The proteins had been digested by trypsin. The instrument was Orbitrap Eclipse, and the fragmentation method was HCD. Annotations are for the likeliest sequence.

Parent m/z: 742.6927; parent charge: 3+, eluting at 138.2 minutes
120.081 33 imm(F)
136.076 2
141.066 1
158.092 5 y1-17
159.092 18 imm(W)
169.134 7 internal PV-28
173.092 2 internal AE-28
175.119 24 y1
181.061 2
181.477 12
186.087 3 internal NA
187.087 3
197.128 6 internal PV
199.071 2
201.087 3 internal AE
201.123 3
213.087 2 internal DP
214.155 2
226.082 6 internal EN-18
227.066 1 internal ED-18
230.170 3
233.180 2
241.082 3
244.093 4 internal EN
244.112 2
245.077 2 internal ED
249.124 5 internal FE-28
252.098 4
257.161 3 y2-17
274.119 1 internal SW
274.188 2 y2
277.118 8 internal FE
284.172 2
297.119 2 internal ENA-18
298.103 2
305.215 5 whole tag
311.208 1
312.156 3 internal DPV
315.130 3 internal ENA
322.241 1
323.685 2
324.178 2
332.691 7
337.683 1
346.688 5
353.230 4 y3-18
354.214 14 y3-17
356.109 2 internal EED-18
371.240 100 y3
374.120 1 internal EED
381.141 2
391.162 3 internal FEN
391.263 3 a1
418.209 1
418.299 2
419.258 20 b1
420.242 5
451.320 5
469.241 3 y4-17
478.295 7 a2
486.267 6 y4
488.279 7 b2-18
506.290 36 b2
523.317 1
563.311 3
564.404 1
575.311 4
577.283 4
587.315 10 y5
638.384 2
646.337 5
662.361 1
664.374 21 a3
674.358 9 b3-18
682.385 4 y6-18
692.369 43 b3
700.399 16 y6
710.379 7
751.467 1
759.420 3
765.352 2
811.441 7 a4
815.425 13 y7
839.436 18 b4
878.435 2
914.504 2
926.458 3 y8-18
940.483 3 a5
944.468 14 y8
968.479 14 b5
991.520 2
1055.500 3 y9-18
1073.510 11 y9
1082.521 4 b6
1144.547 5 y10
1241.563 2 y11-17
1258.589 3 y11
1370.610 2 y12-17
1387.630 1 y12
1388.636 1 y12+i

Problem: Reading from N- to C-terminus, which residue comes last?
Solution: R = arginine.

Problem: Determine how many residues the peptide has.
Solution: Peptide length = 16 residues.

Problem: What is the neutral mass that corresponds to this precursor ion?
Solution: 2225.056 Da = 3 × (m/z − 1.00728).

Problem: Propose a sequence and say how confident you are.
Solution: [+304.2071]-NSWFENAEEDLTDPVR [near certain, 99%]

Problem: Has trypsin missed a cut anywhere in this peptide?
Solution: None were missed.

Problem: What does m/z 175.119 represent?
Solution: m/z 175.119 represents y1, namely the last residue (R), charge 1+.

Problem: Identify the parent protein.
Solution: Spectrin alpha chain, non-erythrocytic 1 (SPTAN1, Q13813, Homo sapiens), residues 2104 to 2119; the same sequence is also encoded elsewhere (other genes: 1).